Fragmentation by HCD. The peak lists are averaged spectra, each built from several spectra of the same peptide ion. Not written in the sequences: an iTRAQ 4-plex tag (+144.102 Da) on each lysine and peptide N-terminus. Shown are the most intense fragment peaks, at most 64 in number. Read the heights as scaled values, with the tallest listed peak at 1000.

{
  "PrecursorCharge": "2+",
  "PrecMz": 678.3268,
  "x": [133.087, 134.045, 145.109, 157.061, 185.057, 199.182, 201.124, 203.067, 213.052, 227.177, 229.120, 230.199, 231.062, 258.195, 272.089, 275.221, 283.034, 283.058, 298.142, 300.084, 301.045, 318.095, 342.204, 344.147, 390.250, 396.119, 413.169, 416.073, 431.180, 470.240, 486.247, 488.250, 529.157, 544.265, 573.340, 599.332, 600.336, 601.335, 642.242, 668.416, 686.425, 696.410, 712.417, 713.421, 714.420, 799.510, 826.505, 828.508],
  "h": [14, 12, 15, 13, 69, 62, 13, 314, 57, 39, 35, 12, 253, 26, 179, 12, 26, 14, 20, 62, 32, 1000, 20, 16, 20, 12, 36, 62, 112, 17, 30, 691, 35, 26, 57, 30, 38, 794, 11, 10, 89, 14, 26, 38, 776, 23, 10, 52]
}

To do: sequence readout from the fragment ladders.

For precursor m/z 678.3268 and charge 2+: neutral mass 1354.639 Da.

The y series goes from the C-terminus, and its starting value is water plus a proton (19.018):
y1 134.045: +115.027 = D
y2 301.045: +167.000 = S(+79.97)
y3 416.073: +115.028 = D
y4 529.157: +113.084 = L/I
y5 642.242: +113.085 = L/I
From the final y ion to the whole peptide (MH+): 713.40 = a gap, left open

Take a proton (1.007) as the start and read the b series from the N-terminus:
b1 258.195: +257.188 = L/I with the terminal +144.10
b3 488.250: +230.055 = a mass that would fit D + D
b4 601.335: +113.085 = L/I
b5 714.420: +113.085 = L/I

Result: L[230.055 Da]LLLLDS(+79.97)D, incomplete where a mass is shown. L is written for L/I.

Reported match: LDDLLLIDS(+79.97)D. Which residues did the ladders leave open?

- DD: calculated 230.054, observed 230.055
Its calculated mass is 1354.639 Da, and the precursor gives 1354.639.

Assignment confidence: confident, 99%
Peak identities: 134.045 = y_1, 145.109 = whole tag, 199.182 = internal-LL-CO, 201.124 = internal-DL-CO, 203.067 = y_2-H3PO4, 227.177 = internal-LL, 229.120 = internal-DL, 230.199 = a_1, 231.062 = internal-DD, 258.195 = b_1, 283.034 = y_2-H2O, 301.045 = y_2, 318.095 = y_3-H3PO4, 342.204 = internal-DLL, 344.147 = internal-DDL, 396.119 = internal-IDS(+79.97), 416.073 = y_3, 431.180 = y_4-H3PO4, 470.240 = b_3-H2O, 488.250 = b_3, 529.157 = y_4, 544.265 = y_5-H3PO4, 573.340 = a_4, 601.335 = b_4, 642.242 = y_5, 686.425 = a_5, 696.410 = b_5-H2O, 714.420 = b_5